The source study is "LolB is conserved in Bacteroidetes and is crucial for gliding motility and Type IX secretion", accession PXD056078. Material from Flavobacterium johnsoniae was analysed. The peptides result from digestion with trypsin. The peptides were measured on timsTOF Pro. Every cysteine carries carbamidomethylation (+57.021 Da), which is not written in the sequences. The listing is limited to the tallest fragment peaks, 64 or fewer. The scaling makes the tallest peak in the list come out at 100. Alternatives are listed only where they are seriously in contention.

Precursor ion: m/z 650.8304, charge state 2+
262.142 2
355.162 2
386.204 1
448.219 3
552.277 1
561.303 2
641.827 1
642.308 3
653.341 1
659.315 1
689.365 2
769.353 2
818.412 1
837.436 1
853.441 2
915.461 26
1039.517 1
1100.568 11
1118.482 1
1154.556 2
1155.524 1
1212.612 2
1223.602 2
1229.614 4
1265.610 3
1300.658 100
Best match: AEGKPEQIWDK (confidence 99%)
Calculated monoisotopic mass: 1299.6459 Da
Error: +0.3 ppm
Bond coverage: 9 of 10
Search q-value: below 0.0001
Protein match: Elongation factor Ts (tsf, A5FJI4)
Residues: 255-265
Species: Flavobacterium johnsoniae
Residues whose order the peaks leave open: G3-K4
Identified fragments: 262.142 y2 | 448.219 y3 | 561.303 y4 | 689.365 y5 | 818.412 y6 | 915.461 y7 | 1100.568 y9 | 1229.614 y10 | 386.204 b4 | 853.441 b8 | 1039.517 b9 | 1154.556 b10 | 1212.612 y10-NH3 | 641.827 prec-H2O++ | 642.308 prec-NH3++ | 1300.658 prec | 355.162 PEQ internal | 769.353 PEQIWD internal